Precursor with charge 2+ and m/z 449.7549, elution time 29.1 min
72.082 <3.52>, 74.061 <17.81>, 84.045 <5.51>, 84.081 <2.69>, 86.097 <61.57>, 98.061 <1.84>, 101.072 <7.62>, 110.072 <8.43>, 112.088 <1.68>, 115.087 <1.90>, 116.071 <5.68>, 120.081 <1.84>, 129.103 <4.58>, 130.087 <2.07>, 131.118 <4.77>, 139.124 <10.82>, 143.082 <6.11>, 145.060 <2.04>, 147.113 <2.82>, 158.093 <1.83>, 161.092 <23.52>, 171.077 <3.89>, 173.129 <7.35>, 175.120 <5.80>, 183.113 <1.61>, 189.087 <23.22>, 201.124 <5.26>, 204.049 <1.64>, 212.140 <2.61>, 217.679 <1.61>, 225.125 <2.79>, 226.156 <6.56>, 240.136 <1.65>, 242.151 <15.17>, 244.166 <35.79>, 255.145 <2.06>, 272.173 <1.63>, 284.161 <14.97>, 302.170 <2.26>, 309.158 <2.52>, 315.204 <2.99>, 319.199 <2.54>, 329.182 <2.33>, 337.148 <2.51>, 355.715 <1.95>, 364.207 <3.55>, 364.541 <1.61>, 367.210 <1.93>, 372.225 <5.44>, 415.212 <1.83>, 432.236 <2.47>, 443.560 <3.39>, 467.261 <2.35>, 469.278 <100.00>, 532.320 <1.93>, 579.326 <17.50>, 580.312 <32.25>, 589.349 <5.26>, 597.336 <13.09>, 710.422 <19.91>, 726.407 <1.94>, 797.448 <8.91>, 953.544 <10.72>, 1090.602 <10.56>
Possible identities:
* TSIQPGAPK 0.99
Molecular formula: C39H67N11O13; Bond coverage: 8 of 8; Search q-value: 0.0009; Protein match: Serine/threonine-protein kinase PAK 4 (PAK4, O96013); Protein positions: 60-68; Measured neutral mass: 897.495 Da
Explained peaks: {"74.061": "a1", "84.045": "imm. Q-NH3", "84.081": "imm. K-NH3", "86.097": "imm. L/I", "101.072": "imm. Q", "129.103": "y1-H2O", "130.087": "y1-NH3", "147.113": "y1", "161.092": "a2", "171.077": "b2-H2O", "173.129": "internal SI-CO", "183.113": "internal SI-H2O", "189.087": "b2", "201.124": "internal SI", "226.156": "y2-H2O", "242.151": "internal IQ", "244.166": "y2", "284.161": "b3-H2O", "302.170": "b3", "315.204": "y3", "329.182": "internal SIQ", "355.715": "y7^2", "372.225": "y4", "469.278": "y5", "580.312": "y6-NH3", "597.336": "y6", "710.422": "y7", "797.448": "y8"}

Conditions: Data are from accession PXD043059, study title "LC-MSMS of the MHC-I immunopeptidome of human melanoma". The analysed material came from Homo sapiens. Sample conditions: extract: MHC class I immunoprecipitated peptides. Protease digestion: not performed. Acquired on orbitrap.